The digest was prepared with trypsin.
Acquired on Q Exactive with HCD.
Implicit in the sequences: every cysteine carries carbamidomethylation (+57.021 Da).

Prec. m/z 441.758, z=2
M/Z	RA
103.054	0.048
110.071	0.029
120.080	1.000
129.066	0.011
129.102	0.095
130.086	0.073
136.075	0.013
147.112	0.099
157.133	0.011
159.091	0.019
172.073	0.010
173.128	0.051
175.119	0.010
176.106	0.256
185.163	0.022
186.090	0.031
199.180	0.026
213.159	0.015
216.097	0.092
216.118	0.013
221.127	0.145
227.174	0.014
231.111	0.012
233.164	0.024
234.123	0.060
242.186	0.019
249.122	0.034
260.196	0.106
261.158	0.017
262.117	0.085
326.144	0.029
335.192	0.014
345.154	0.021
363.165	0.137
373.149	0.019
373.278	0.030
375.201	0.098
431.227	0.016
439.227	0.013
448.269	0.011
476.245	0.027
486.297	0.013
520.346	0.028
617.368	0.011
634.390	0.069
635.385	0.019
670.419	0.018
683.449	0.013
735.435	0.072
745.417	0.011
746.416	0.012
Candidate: FTNFILK
Estimated probability: 99%
Mods: none
Intensity explained: 77%
Bonds covered: 6 of 6
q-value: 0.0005
Source protein: Tda3 protein (DASC09_015790, A0AAV5QHN8)
Stretches of unproven order: none
Identified fragments:
- 120.080: immonium F
- 129.102: y1-H2O+
- 130.086: y1-NH3+
- 147.112: y1+
- 199.180: int IL-CO
- 216.097: int TN
- 221.127: a2+
- 227.174: int IL
- 231.111: b2-H2O+
- 233.164: int FI-CO
- 234.123: int NF-CO
- 242.186: y2-H2O+
- 249.122: b2+
- 260.196: y2+
- 261.158: int FI
- 262.117: int NF
- 345.154: b3-H2O+
- 363.165: b3+
- 373.278: y3+
- 375.201: int NFI
- 476.245: int TNFI
- 520.346: y4+
- 617.368: y5-NH3+
- 634.390: y5+
- 735.435: y6+